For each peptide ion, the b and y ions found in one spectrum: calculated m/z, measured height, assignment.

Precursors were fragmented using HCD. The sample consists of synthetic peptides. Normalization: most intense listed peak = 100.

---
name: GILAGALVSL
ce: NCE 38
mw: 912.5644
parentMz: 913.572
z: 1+
productMz: [132.102,171.113,219.134,284.197,318.202,355.234,412.255,483.293,596.377,695.445]
rel_int: [2.7,40.8,25.9,83.5,3.8,30.5,64.9,100.0,9.2,0.8]
label: ["y1","b2","y2","b3","y3","b4","b5","b6","b7","b8"]

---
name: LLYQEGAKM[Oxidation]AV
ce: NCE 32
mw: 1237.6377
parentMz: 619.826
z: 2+
productMz: [118.086,189.123,227.175,336.159,390.239,425.210,452.250,464.254,506.742,518.297,525.768,535.291,561.287,563.284,592.312,647.340,704.361,721.355,775.398,849.413,903.493,1012.477,1050.529,1121.566,1125.561]
rel_int: [9.9,14.1,100.0,18.1,13.1,5.5,2.2,31.4,9.9,6.1,3.7,9.2,2.5,1.9,49.7,5.3,6.3,47.7,7.5,17.5,8.9,47.0,3.7,2.4,6.8]
label: ["y1","y2","b2","y3","b3","y8^2","b8^2","y4","y9^2","b4","b9^2","y5","b10^2","y10^2","y6","b5","b6","y7","b7","y8","b8","y9","b9","b10","y10"]

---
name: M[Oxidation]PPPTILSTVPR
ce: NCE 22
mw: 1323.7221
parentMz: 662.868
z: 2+
productMz: [175.119,245.095,272.172,342.148,371.240,472.288,492.298,540.249,540.824,559.320,589.351,653.333,672.404,766.417,785.488,853.449,886.536,954.496,983.588,1053.565,1080.641,1177.694]
rel_int: [0.2,5.5,2.0,1.7,0.6,0.4,0.9,0.4,100.0,2.0,5.5,1.4,3.2,0.5,0.6,0.1,0.2,0.2,3.2,0.7,11.8,0.7]
label: ["y1","b2","y2","b3","y3","y4","y9^2","b5","y10^2","y5","y11^2","b6","y6","b7","y7","b8","y8","b9","y9","b10","y10","y11"]

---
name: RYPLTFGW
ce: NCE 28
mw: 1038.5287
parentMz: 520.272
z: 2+
productMz: [205.097,262.119,316.182,320.172,389.716,409.187,417.224,418.227,510.235,530.309,623.319,631.356,720.372,778.425,835.446]
rel_int: [79.5,98.1,1.5,11.4,1.2,14.1,1.3,3.2,3.7,21.5,0.5,57.2,5.3,78.4,100.0]
label: ["y1","y2","b5^2","b2","b6^2","y3","b3","b7^2","y4","b4","y5","b5","y6","b6","b7"]

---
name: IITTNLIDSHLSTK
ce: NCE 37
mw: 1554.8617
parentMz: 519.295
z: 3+
productMz: [147.113,227.175,248.160,335.193,336.687,394.201,448.277,450.743,507.285,543.314,564.306,585.336,614.830,672.367,787.394,900.479,1013.563,1127.605,1228.653,1329.701]
rel_int: [18.8,38.3,10.3,29.3,5.2,5.0,31.5,10.1,12.0,4.9,7.2,15.3,4.5,51.0,100.0,90.9,27.3,28.4,6.4,4.7]
label: ["y1","b2","y2","y3","y6^2","y7^2","y4","y8^2","y9^2","b5","y10^2","y5","y11^2","y6","y7","y8","y9","y10","y11","y12"]

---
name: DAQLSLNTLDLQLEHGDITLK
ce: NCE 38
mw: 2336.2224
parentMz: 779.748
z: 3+
productMz: [147.113,187.071,260.197,295.181,315.130,361.245,392.222,428.214,456.743,474.329,513.285,515.246,577.314,589.356,633.856,646.377,691.370,747.912,783.436,798.436,855.457,911.999,912.479,955.515,956.505,1025.563,1153.621,1266.705,1381.732,1494.816,1595.864,1709.907]
rel_int: [36.0,100.0,27.5,1.0,98.6,26.6,3.4,9.9,0.8,19.9,3.0,3.7,1.8,5.3,4.4,25.5,5.0,4.1,33.0,4.4,3.8,1.2,18.9,1.4,1.4,21.1,9.5,11.8,21.7,8.5,3.6,1.7]
label: ["y1","b2","y2","y5^2","b3","y3","y7^2","b4","y8^2","y4","y9^2","b5","y10^2","y5","y11^2","y6","y12^2","y13^2","y7","y14^2","y15^2","y16^2","y8","y17^2","b9","y9","y10","y11","y12","y13","y14","y15"]

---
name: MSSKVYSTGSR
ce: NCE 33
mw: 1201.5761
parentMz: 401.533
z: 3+
productMz: [175.119,219.080,262.151,267.141,319.172,392.189,420.220,434.207,449.243,492.759,507.252,533.275,536.275,670.315,769.384,897.479]
rel_int: [49.4,4.0,4.3,6.5,24.8,4.7,26.4,3.7,9.3,3.0,55.8,3.8,7.5,100.0,61.1,3.0]
label: ["y1","b2","y2","b5^2","y3","b7^2","y4","b4","y8^2","y9^2","y5","b5","y10^2","y6","y7","y8"]

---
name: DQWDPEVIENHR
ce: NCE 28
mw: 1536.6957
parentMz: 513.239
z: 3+
productMz: [175.119,244.093,312.178,334.677,426.221,497.259,554.773,555.263,647.812,668.347,767.416,896.458,993.511]
rel_int: [12.9,29.4,5.1,7.2,7.0,100.0,22.3,34.1,23.1,30.1,15.2,8.4,11.1]
label: ["y1","b2","y2","y5^2","y3","y8^2","y9^2","y4","y10^2","y5","y6","y7","y8"]

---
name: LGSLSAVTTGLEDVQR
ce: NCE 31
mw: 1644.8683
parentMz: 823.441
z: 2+
productMz: [171.113,175.119,258.145,303.178,371.229,402.246,458.261,509.762,517.273,529.298,628.366,646.315,729.414,759.400,816.421,917.469,1018.516,1117.585,1188.622,1275.654,1388.738,1532.792]
rel_int: [8.0,7.5,30.0,4.7,4.8,16.1,5.2,1.3,10.8,8.7,4.8,11.4,2.4,7.8,38.9,37.6,100.0,47.7,31.3,40.0,2.1,1.1]
label: ["b2","y1","b3","y2","b4","y3","b5","y9^2","y4","b6","b7","y5","b8","y6","y7","y8","y9","y10","y11","y12","y13","y15"]